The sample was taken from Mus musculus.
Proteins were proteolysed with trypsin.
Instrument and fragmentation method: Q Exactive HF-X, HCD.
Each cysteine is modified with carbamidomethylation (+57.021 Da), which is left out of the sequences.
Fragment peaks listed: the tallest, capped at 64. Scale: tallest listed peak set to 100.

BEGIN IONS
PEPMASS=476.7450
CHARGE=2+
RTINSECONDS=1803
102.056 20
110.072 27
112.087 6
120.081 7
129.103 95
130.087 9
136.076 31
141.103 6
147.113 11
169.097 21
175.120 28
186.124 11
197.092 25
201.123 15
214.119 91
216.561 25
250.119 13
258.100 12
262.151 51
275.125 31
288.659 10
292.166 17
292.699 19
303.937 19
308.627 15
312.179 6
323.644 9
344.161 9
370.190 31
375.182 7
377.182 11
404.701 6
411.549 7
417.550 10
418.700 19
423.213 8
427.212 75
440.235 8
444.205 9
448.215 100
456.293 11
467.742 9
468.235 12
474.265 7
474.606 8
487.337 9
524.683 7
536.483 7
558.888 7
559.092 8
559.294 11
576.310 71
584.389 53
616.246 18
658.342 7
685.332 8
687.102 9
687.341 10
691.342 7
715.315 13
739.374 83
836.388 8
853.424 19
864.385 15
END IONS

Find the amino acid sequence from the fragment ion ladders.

Precursor neutral mass is 951.475 Da (m/z 476.7450, charge state 2+).

Starting from water plus a proton (19.018), the y series reads from the C-terminus:
y1 175.120: +156.102 = R
y2 262.151: +87.031 = S
y(n) 448.215: +186.064 = a gap that fits W, or A + D, or E + G (order open)
y(n) 576.310: +128.095 = K
y(n) 739.374: +163.064 = Y
y(n) 853.424: +114.050 = N
What is left from the last y ion to MH+: 99.06 = V

b series, N-terminal end first, starting from the mass of a proton (1.007):
b2 214.119: +213.112 = a gap that fits G + R, or N + V (order open)
b3 377.182: +163.063 = Y
b(n) 691.342: +314.160 = a gap that fits K + W (order open)
Between the last b ion and the whole peptide (MH+ - H2O): 243.13 = a gap that fits D + K, or R + S (order open)

The steps fix VNYK[186.064 Da]SR, where a mass stands for residues that they leave open.

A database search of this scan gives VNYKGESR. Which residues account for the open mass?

The gap of 186.064 is GE, calculated 186.064.
Whole peptide: calculated 951.477 Da, measured 951.475.

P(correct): 99%
Interpreted peaks:
y1+ +R	175.120
y2+ +S	262.151
y4+ +GE	448.215
y5+ +K	576.310
y5++	288.659
y6+ +Y	739.374
y6++	370.190
y7+ +N	853.424
y7++	427.212
b2+ +VN	214.119
b3+ +Y	377.182
b6+ +KGE	691.342
y7-NH3+	836.388
y7-NH3++	418.700
b2-NH3+	197.092
a2+	186.124
precursor-H2O++	467.742
precursor-NH3++	468.235
internal-YK	292.166
Imm-E	102.056
Imm-R-NH3	112.087
Imm-Y	136.076